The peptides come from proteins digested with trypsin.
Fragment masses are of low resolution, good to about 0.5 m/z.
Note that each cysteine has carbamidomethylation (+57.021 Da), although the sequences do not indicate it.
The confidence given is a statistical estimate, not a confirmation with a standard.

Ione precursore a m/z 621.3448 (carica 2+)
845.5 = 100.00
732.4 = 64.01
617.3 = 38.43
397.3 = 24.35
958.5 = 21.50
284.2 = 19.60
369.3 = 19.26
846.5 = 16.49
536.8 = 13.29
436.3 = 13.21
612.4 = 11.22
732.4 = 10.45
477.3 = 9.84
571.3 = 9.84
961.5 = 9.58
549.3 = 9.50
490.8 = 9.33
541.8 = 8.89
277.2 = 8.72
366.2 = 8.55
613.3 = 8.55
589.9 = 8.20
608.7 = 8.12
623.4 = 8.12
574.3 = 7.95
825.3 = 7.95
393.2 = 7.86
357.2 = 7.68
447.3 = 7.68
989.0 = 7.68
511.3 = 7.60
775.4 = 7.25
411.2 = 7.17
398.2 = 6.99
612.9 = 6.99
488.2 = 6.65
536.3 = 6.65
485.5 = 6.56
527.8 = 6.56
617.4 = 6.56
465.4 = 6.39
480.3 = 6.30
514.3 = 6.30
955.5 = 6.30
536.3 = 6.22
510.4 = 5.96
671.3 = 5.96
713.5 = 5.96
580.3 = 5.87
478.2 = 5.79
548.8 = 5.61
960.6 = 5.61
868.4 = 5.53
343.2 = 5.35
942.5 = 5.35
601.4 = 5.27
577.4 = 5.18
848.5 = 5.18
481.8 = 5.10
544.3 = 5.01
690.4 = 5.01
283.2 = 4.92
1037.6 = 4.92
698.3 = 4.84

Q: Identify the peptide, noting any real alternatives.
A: AVLILDQQGER
ID confidence: very strong

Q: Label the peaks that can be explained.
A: y5 (617.3), y6 +D (732.4), y7 +L (845.5), y8 +I (958.5), y9²⁺ +L (536.3), b3 +AVL (284.2), b4 +I (397.3), b5 +L (510.4), y3-H2O (343.2), a4 (369.3), precursor-H2O²⁺ (612.4), b4+i (398.2), y7+i (846.5)

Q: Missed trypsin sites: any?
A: There are none.

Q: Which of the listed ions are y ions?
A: y5, y6, y7, y8 and y9.